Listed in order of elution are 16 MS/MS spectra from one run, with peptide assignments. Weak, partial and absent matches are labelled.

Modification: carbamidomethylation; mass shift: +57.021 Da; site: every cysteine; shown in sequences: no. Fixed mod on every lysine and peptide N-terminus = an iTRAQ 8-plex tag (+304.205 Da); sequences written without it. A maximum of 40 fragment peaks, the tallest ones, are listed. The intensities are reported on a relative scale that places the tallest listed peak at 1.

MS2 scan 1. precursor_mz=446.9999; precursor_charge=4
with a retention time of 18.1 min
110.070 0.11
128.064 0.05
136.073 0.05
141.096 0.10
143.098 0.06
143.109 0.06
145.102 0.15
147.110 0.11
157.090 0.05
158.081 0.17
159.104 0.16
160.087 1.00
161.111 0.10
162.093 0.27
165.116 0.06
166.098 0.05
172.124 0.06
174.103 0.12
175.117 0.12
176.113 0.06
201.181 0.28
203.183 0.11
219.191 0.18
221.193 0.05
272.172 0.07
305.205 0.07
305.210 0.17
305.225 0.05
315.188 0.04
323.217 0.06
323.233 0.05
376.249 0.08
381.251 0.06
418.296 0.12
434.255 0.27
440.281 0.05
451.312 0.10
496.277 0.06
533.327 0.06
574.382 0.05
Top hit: EVFDNDGKPR [0.90]
Modified residues: only the fixed ones
Mass error: +1.5 ppm
Explained intensity: 12%
Measured neutral mass: 1783.970 Da
Annotated peaks: 175.117: y(1); 272.172: y(2); 381.251: y(4)++; 434.255: b(1); 533.327: b(2)

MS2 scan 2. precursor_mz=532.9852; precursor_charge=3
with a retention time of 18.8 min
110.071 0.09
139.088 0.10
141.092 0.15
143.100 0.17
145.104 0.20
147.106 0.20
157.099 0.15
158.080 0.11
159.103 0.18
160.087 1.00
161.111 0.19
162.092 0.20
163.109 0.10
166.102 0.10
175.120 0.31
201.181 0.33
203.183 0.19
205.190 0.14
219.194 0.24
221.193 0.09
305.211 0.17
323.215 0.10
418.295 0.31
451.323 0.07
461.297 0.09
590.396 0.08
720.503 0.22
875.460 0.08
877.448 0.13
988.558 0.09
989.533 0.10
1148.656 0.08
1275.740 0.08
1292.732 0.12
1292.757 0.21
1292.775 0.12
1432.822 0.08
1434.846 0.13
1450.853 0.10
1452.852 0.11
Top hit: LNTEDIKR [0.90]
Modified residues: only the fixed ones
Mass error: -7.4 ppm
Explained intensity: 18%
Measured neutral mass: 1595.934 Da
Annotated peaks: 175.120: y(1); 720.503: y(3); 418.295: b(1); 877.448: b(5); 590.396: y(2)-NH3; 305.211: tag ion

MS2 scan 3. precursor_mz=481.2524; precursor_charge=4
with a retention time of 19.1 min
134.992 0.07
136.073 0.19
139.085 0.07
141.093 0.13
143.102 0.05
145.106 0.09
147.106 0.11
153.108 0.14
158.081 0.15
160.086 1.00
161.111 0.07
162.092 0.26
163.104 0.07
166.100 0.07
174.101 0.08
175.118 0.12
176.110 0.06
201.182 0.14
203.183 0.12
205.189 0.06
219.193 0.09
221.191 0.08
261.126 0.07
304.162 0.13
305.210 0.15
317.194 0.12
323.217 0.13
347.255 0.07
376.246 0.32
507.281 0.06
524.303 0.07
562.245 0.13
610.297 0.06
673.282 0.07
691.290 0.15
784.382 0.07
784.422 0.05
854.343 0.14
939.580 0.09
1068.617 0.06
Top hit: AMKEYEEEER [0.99]
Modified residues: only the fixed ones
Mass error: +4.8 ppm
Explained intensity: 31%
Measured neutral mass: 1920.980 Da
Annotated peaks: 175.118: y(1); 304.162: y(2); 562.245: y(4); 691.290: y(5); 854.343: y(6); 376.246: b(1); 507.281: b(2); 939.580: b(3); 1068.617: b(4); 673.282: y(5)-H2O; 136.073: imm(Y); 305.210: tag ion

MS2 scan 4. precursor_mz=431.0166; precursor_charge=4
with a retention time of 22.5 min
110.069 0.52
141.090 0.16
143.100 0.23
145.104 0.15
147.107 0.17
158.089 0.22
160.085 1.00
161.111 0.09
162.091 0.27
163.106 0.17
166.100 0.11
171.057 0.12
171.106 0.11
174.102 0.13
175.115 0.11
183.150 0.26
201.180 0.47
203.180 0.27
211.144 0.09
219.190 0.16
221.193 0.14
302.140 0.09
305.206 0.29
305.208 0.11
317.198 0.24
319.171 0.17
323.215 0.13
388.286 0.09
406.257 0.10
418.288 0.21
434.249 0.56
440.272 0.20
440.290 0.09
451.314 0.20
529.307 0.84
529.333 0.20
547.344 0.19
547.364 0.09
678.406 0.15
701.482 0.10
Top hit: ELGGKVPISGR [0.90]
Modified residues: only the fixed ones
Mass error: -4.9 ppm
Explained intensity: 26%
Measured neutral mass: 1720.037 Da
Annotated peaks: 319.171: y(3); 529.307: y(5); 434.249: b(1); 547.344: b(2); 158.089: y(1)-NH3; 302.140: y(3)-NH3; 529.333: b(2)-H2O; 406.257: a(1)

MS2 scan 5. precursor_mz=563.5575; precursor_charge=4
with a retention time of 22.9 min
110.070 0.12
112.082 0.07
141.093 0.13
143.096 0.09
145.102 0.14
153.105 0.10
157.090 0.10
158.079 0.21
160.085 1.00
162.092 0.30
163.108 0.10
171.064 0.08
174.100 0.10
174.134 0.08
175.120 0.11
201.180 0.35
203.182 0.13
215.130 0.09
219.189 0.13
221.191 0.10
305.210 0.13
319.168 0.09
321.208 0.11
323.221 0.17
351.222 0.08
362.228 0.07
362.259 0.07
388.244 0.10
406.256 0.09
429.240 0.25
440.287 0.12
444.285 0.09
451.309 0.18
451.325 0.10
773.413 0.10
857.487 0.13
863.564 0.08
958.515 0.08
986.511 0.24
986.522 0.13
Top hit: RPSPDEPM[Oxidation]TNLELK [0.60]; or another sequence or form [0.40]
Measured neutral mass: 2250.201 Da
Annotated peaks: 451.325: y(1); 857.487: b(5); 429.240: b(5)++; 986.522: b(6); 305.210: tag ion

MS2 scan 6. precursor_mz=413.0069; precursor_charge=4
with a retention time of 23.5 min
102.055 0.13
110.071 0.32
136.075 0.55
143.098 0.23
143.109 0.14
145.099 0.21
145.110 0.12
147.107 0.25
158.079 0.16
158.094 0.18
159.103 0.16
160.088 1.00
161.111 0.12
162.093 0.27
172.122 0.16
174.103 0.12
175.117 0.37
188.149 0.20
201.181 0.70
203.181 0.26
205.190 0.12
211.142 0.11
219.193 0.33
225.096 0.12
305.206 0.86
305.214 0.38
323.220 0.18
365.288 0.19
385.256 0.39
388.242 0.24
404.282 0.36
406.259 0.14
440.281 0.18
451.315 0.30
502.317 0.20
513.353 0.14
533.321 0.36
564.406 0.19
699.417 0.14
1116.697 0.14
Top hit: VELGEKPLR [0.99]
Modified residues: only the fixed ones
Mass error: -9.0 ppm
Explained intensity: 23%
Measured neutral mass: 1647.998 Da
Annotated peaks: 175.117: y(1); 385.256: y(3); 502.317: y(6)++; 1116.697: y(7); 404.282: b(1); 533.321: b(2); 158.094: y(1)-NH3; 102.055: imm(E); 305.214: tag ion

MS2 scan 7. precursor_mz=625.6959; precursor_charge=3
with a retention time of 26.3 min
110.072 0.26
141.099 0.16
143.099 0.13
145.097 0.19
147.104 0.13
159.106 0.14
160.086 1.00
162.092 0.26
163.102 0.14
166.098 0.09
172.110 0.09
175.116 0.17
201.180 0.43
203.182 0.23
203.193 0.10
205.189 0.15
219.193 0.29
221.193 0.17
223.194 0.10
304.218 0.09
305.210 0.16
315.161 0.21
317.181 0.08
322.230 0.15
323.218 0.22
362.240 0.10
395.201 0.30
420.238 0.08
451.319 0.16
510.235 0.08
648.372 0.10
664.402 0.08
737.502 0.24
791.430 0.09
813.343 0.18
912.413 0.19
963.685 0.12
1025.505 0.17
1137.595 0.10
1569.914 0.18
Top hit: KLLVSSEDYGR [0.99]
Modified residues: only the fixed ones
Mass error: -3.4 ppm
Explained intensity: 20%
Measured neutral mass: 1874.066 Da
Annotated peaks: 175.116: y(1); 395.201: y(3); 510.235: y(4); 813.343: y(7); 912.413: y(8); 1025.505: y(9); 737.502: b(1); 963.685: b(3)

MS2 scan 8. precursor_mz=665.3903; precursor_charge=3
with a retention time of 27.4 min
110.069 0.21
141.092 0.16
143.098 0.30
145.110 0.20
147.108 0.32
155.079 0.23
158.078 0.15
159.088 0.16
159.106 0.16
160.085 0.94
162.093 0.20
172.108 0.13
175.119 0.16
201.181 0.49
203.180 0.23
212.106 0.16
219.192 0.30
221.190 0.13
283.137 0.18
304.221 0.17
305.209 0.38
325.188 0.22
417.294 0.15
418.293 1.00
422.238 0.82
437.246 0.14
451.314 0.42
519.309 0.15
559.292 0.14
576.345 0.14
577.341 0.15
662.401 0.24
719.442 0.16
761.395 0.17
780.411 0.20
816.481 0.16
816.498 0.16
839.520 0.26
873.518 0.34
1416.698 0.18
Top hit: IPPLNPGQGPGPNK [0.99]
Modified residues: only the fixed ones
Mass error: -4.0 ppm
Explained intensity: 33%
Measured neutral mass: 1993.149 Da
Annotated peaks: 451.314: y(1); 662.401: y(3); 816.481: y(5); 418.293: b(1); 839.520: b(5); 283.137: internal-PGQ; 422.238: internal-PPLN; 305.209: tag ion

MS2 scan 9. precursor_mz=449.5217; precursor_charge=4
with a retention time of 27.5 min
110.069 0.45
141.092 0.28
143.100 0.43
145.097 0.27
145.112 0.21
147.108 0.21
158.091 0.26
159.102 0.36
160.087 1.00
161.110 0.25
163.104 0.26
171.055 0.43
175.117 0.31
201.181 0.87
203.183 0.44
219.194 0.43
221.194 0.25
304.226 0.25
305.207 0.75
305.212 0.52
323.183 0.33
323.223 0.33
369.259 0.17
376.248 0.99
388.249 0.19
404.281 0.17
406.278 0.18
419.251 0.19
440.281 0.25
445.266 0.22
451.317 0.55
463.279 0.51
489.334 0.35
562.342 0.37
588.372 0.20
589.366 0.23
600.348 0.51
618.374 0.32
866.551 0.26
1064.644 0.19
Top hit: AIELSLKEQR [0.90]
Modified residues: only the fixed ones
Mass error: -13.8 ppm
Explained intensity: 23%
Measured neutral mass: 1794.058 Da
Annotated peaks: 175.117: y(1); 1064.644: y(6); 589.366: y(7)++; 376.248: b(1); 489.334: b(2); 618.374: b(3); 158.091: y(1)-NH3; 445.266: p-NH3++++; 305.212: tag ion

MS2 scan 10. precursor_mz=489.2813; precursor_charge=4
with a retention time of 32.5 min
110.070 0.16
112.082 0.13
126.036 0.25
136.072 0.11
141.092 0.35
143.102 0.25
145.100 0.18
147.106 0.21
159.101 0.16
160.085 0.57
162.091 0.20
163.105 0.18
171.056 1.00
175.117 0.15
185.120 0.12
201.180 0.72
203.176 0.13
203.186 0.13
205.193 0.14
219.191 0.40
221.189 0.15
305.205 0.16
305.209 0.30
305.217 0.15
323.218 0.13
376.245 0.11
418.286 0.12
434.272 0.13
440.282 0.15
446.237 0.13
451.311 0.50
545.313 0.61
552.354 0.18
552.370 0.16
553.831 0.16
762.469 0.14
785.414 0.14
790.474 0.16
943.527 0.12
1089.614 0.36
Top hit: ASKLEEELAAER [0.90]
Modified residues: only the fixed ones
Mass error: -1.6 ppm
Explained intensity: 6%
Measured neutral mass: 1953.096 Da
Annotated peaks: 175.117: y(1); 446.237: y(4); 376.245: b(1); 790.474: b(9)++

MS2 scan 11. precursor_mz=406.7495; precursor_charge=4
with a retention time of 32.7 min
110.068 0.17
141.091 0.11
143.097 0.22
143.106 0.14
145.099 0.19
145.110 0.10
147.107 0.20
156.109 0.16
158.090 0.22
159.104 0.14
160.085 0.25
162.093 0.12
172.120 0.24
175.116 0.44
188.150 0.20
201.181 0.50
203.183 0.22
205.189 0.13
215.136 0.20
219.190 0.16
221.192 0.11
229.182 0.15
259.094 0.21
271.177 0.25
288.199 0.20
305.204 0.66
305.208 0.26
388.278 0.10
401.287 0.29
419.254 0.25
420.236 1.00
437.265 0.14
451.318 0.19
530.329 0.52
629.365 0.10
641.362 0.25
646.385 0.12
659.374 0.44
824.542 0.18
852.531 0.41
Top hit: DKLEEILR [0.90]; or DKLEELIR [0.05]
I/L variants: identical fragment masses.
Modified residues: only the fixed ones
Mass error: -7.9 ppm
Explained intensity: 45%
Measured neutral mass: 1622.969 Da
Annotated peaks for the first candidate: 175.116: y(1); 288.199: y(2); 401.287: y(3); 530.329: y(4); 659.374: y(5); 420.236: b(1); 852.531: b(2); 158.090: y(1)-NH3; 271.177: y(2)-NH3; 641.362: y(5)-H2O; 824.542: a(2); 305.208: tag ion

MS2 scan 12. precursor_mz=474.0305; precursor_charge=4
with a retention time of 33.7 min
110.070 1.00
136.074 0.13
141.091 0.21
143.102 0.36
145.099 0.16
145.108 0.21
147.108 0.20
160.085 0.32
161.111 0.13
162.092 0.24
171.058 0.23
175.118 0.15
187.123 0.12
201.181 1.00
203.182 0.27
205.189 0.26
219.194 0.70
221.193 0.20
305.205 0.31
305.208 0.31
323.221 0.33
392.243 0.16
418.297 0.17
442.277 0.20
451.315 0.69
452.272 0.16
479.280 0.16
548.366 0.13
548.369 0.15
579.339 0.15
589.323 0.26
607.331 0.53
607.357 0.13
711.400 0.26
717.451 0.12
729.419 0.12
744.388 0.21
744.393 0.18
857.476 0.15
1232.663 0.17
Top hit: SSQHLFLDLPK [0.99]
Modified residues: only the fixed ones
Mass error: -2.7 ppm
Explained intensity: 33%
Measured neutral mass: 1892.093 Da
Annotated peaks: 451.315: y(1); 548.369: y(2); 392.243: b(1); 479.280: b(2); 607.331: b(3); 744.393: b(4); 857.476: b(5); 1232.663: b(8); 589.323: b(3)-H2O; 579.339: a(3); 110.070: imm(H)

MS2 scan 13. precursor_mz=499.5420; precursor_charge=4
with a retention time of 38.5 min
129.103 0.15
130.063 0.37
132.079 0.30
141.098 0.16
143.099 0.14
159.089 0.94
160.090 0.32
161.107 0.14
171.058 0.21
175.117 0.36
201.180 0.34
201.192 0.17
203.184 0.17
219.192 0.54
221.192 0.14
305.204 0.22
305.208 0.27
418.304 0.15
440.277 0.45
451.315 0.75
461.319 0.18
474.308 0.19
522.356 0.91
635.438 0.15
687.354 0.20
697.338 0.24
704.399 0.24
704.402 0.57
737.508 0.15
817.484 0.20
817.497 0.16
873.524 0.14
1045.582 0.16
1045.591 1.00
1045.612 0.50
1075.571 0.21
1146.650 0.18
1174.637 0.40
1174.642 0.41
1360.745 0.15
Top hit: RQDLIDEWIAK [0.99]
Modified residues: only the fixed ones
Mass error: -1.1 ppm
Explained intensity: 36%
Measured neutral mass: 1994.139 Da
Annotated peaks: 451.315: y(1); 522.356: y(2); 635.438: y(3); 704.399: b(3); 817.484: b(4); 1045.591: b(6); 1174.637: b(7); 159.089: imm(W)

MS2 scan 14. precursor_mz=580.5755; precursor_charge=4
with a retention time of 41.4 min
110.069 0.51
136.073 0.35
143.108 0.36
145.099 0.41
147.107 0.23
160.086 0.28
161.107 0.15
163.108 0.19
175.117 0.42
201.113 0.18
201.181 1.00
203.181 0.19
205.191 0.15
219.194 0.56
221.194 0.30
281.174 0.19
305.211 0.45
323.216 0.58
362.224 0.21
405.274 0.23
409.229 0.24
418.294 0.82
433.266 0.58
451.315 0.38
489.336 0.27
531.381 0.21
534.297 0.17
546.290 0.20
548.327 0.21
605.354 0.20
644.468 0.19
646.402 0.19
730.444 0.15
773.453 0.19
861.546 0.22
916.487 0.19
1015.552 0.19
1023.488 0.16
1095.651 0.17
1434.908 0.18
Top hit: GAPISAYQIVVEQLHPHR [0.90]
Modified residues: only the fixed ones
Mass error: -3.1 ppm
Explained intensity: 31%
Measured neutral mass: 2318.273 Da
Annotated peaks: 175.117: y(1); 409.229: y(3); 546.290: y(4); 916.487: y(7); 1015.552: y(8); 433.266: b(2); 730.444: b(5); 605.354: y(10)-H2O++; 405.274: a(2); 110.069: imm(H); 136.073: imm(Y); 305.211: tag ion

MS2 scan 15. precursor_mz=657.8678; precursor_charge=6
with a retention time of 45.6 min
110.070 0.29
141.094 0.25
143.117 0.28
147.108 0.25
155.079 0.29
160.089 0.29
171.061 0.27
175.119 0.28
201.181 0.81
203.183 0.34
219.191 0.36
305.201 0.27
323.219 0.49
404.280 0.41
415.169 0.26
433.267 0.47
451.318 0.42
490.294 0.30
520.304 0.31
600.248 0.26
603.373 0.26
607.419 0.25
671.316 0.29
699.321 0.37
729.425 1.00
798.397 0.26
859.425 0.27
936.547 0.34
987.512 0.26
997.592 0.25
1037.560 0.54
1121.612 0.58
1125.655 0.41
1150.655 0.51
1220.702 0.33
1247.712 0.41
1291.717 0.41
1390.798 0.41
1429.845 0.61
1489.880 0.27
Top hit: QGLYDRLPPLPVTPGMEGAGVVVAVGEGVGDRK [0.90]
Modified residues: only the fixed ones
Mass error: -0.7 ppm
Explained intensity: 41%
Measured neutral mass: 3941.163 Da
Annotated peaks: 451.318: y(1); 607.419: y(2); 1121.612: y(8); 1220.702: y(9); 1291.717: y(10); 1390.798: y(11); 1489.880: y(12); 433.267: b(1); 490.294: b(2); 603.373: b(3); 1037.560: b(6); 1150.655: b(7); 1247.712: b(8); 729.425: b(10)++

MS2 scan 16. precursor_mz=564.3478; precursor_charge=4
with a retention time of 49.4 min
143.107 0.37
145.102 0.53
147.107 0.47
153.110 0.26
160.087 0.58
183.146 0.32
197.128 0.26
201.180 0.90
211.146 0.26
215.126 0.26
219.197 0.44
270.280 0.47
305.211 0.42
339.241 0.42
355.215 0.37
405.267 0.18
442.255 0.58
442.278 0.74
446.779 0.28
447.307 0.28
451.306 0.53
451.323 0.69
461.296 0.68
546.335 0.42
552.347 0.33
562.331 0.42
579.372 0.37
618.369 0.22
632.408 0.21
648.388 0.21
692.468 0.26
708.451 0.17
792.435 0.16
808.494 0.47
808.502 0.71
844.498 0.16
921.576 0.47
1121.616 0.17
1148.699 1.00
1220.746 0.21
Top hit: HPIGVLLNAITELQK [0.99]
Modified residues: only the fixed ones
Mass error: -2.2 ppm
Explained intensity: 34%
Measured neutral mass: 2253.362 Da
Annotated peaks: 451.323: y(1); 579.372: y(2); 692.468: y(3); 442.278: b(1); 355.215: b(4)++; 808.502: b(5); 921.576: b(6); 461.296: b(6)++; 1148.699: b(8); 708.451: b(11)-H2O++

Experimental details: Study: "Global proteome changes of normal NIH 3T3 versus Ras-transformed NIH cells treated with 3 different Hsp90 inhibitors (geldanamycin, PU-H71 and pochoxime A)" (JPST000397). Organism(s): Mus musculus. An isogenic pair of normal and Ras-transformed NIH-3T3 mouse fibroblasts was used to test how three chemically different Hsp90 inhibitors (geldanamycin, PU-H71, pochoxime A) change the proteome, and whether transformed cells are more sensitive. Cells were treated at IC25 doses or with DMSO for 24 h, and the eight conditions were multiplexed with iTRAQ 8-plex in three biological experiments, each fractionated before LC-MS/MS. Sample conditions: material: cultured fibroblast cells; time: 24 h treatment; medium: DMEM with 10% fetal bovine serum; mixed in run: normal NIH-3T3 and Ras-transformed NIH-3T3 cells treated with vehicle (DMSO), geldanamycin, PU-H71 or pochoxime A. Proteins were digested with trypsin. Instrument | TripleTOF 5600.